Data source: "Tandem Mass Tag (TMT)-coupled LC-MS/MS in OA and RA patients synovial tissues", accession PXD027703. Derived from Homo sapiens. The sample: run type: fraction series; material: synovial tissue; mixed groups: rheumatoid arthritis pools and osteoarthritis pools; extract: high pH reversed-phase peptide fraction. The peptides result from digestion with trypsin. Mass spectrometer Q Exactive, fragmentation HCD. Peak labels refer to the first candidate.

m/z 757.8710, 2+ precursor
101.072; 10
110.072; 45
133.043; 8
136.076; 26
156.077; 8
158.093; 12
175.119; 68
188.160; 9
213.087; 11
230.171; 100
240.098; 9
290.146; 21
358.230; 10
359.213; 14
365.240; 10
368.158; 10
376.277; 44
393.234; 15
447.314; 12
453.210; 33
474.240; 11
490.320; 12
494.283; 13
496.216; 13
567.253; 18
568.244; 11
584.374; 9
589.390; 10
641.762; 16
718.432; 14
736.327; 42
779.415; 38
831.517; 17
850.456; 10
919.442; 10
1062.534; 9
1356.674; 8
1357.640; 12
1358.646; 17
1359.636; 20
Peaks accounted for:
tag ion	230.171
y1	175.119
y6	736.327
b5	779.415
y3	453.210
Y immonium	136.076
y2	290.146
b1	393.234
b2	494.283
y1-NH3	158.093
b6	850.456
a1	365.240
b8	1062.534
Proposed sequence: [+229.1629]-YTLGDAPDYDR
How sure: 99%
PTMs: a TMT 6/10/11-plex tag on the N-terminus
Elemental formula: C64[13C]4H100N15[15N]O23
Bonds covered: 7 of 10
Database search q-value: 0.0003
Precursor neutral mass: 1513.727 Da
Order not shown by the fragments: L3-D5, P7-D8